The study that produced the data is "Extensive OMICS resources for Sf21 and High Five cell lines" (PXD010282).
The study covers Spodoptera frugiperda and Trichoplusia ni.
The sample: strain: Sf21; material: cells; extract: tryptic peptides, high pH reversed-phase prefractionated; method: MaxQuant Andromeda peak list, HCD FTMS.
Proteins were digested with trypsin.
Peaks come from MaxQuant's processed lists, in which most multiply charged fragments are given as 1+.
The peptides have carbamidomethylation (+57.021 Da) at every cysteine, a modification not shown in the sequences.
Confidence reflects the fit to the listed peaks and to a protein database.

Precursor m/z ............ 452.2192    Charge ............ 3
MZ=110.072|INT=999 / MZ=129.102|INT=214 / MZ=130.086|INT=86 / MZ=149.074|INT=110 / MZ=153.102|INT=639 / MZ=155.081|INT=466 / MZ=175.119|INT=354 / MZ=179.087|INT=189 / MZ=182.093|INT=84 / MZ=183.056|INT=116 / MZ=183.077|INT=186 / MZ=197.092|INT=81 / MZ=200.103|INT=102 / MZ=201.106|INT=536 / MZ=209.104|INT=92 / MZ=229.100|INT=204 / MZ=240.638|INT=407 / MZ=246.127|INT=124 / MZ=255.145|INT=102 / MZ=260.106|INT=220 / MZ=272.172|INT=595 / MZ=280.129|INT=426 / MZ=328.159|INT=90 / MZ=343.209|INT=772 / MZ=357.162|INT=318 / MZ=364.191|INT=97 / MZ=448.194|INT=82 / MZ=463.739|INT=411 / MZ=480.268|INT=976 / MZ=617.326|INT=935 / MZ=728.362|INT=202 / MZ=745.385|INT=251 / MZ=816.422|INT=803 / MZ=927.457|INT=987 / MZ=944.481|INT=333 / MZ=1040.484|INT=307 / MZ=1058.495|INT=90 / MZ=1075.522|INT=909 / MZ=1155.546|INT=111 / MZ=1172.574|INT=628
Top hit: (-17.03)-QAPMQAQHHAPR
Certainty: secure
Alternatives: none
Mods: cyclisation to pyroglutamate on the N-terminus | Monoisotopic mass: 1353.6360 Da | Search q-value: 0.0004 | Taxon: Spodoptera frugiperda | Precursor neutral mass: 1353.636 Da | Residues the ladder does not order: Q1-A2
Peak identities: 110.072 [imm. H], 155.081 [a2], 175.119 [y1], 183.077 [b2], 200.103 [int QA], 201.106 [int PM-CO], 209.104 [int HA], 229.100 [int PM], 240.638 [y4^2+], 255.145 [y2-NH3], 260.106 [int MQ], 272.172 [y2], 280.129 [b3], 328.159 [int QAQ], 343.209 [y3], 357.162 [int PMQ], 480.268 [y4], 617.326 [y5], 728.362 [y6-NH3], 745.385 [y6], 816.422 [y7], 927.457 [y8-NH3], 944.481 [y8], 1058.495 [y9-NH3], 1075.522 [y9], 1155.546 [y10-NH3], 1172.574 [y10]